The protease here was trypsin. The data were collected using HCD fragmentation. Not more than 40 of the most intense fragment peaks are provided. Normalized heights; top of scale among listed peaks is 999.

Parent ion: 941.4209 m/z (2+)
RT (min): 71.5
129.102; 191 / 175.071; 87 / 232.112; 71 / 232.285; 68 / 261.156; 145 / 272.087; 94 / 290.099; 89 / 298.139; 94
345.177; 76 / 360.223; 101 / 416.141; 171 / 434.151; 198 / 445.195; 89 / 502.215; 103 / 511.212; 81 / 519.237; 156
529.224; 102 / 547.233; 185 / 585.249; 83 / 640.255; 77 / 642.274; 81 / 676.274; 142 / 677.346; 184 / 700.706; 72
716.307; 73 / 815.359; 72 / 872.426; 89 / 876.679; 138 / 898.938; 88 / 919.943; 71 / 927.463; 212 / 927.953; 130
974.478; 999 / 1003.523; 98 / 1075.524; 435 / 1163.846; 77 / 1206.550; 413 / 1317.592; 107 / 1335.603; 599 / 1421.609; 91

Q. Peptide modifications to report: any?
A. No modifications to list.

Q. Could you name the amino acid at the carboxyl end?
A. That is lysine (K).

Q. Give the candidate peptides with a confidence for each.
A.
1. SSDSGIEMTPAESTEVNK: 99%

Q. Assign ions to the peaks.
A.
261.156: y2 +NK
360.223: y3 +V
677.346: y6 +STE
974.478: y9 +PAE
1075.524: y10 +T
1206.550: y11 +M
1335.603: y12 +E
175.071: b2 +SS
290.099: b3 +D
434.151: b5 +SG
547.233: b6 +I
676.274: b7 +E
129.102: y1-18
1317.592: y12-18
272.087: b3-18
416.141: b5-18
529.224: b6-18
519.237: a6
298.139: internal-PAE

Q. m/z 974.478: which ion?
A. That peak, m/z 974.478, is y9: the last 9 residues (PAESTEVNK), charge 1+.